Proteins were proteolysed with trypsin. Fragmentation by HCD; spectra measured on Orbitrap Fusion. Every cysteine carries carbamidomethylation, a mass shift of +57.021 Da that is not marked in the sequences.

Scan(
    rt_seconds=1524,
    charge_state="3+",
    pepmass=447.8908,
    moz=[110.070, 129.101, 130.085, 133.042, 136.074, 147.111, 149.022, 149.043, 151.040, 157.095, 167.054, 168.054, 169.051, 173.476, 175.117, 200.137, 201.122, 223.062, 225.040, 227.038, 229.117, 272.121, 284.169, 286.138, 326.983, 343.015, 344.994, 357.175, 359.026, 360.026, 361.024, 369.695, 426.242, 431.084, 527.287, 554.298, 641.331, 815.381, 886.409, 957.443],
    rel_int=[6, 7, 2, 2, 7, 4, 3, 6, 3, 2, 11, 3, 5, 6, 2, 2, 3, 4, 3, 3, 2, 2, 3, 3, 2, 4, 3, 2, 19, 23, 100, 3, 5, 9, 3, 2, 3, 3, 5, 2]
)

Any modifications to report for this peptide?
The answer is no.

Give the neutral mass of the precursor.
Neutral mass = 3 × (m/z − 1.00728) = 1340.651 Da.

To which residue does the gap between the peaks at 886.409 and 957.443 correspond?
A residue mass of 71.037, that of alanine (A), matches the observed gap of 71.034.

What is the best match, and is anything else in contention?
VGDLAACQTAAHK
P(correct): 99%

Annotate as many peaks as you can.
110.070 is imm(H), 129.101 is a2, 130.085 is y1-NH3, 133.042 is imm(C(cam)), 147.111 is y1, 157.095 is b2, 272.121 is b3, 284.169 is y2, 426.242 is y4, 815.381 is y7, 886.409 is y8, 957.443 is y9

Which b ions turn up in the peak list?
b2 and b3.

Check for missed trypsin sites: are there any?
No, none.